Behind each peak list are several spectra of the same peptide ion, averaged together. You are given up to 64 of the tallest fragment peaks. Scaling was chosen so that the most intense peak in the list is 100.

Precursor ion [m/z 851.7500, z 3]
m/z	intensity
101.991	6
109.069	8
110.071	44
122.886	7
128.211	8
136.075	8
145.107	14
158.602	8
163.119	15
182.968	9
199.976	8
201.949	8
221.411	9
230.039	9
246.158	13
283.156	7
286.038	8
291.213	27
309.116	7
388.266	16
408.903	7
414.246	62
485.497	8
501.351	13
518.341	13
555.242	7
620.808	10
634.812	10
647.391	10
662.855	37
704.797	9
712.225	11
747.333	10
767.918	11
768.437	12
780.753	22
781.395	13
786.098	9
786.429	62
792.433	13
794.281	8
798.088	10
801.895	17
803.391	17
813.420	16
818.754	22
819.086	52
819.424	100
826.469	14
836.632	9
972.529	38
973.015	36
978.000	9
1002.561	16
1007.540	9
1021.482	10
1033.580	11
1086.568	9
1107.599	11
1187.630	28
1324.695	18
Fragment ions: y1 291.213; y3 518.341; y4 647.391; y8 1002.561; y10 1187.630; y11 1324.695; y11^2 662.855; y13^2 767.918; y18^2 1021.482; b1 246.158; y18-H3PO4^2 972.529; b3-H3PO4 414.246; b11-H3PO4^2 634.812; precursor-H3PO4^3 819.086; immonium H 110.071; whole tag 145.107; precursor-H3PO4^3 M+1 819.424; y18-H3PO4^2 M+1 973.015
Top hit: (+144.10)-TVS(+79.97)PGSVS(+79.97)PIHGQGQAVENLK(+144.10) (likely, 75%); alternatively (+144.10)-TVS(+79.97)PGS(+79.97)VSPIHGQGQAVENLK(+144.10) (unlikely, 20%)
The peaks do not settle the modification site.
Protein: Intersectin-2 (Itsn2, Q9Z0R6)
Residues: 836-856
Protein's organism: Mus musculus

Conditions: Biological source: Mus musculus. Fragmentation used: HCD.